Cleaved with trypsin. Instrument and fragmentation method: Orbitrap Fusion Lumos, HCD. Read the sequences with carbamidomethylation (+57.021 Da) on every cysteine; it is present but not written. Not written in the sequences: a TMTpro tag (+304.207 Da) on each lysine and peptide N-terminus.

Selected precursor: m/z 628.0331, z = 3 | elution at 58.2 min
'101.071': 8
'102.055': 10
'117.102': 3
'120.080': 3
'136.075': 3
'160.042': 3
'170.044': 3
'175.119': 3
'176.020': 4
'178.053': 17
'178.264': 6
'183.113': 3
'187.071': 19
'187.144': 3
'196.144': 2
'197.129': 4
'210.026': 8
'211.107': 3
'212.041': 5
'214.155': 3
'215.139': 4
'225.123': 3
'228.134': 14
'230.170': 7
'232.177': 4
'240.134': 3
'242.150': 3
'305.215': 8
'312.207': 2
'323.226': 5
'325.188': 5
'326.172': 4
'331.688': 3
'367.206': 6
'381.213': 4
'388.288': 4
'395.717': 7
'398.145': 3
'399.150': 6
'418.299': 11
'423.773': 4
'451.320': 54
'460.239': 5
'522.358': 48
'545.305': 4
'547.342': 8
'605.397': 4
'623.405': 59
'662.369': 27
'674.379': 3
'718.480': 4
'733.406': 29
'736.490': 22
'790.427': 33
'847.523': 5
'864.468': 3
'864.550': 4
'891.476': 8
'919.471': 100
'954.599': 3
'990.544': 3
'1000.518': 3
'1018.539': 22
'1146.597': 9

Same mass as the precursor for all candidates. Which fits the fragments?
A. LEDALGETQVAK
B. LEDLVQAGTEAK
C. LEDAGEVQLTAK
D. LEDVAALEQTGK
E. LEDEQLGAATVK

Option C. Matched b and y ions stand at 6 for A, 5 for B, 14 for C, 4 for D and 5 for E.

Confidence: very high
What each peak is: 451.320 y1+; 522.358 y2+; 623.405 y3+; 312.207 y3++; 736.490 y4+; 864.550 y5+; 418.299 b1+; 547.342 b2+; 662.369 b3+; 733.406 b4+; 790.427 b5+; 919.471 b6+; 1018.539 b7+; 1146.597 b8+; 605.397 y3-H2O+; 718.480 y4-H2O+; 847.523 y5-NH3+; 423.773 y5-H2O++; 891.476 a6+; 990.544 a7+; 187.071 int(DA); 187.144 int(LT-CO); 197.129 int(LT-H2O); 214.155 int(QL-CO); 215.139 int(LT); 228.134 int(VQ); 242.150 int(QL); 101.071 imm. Q; 102.055 imm. E; 305.215 whole tag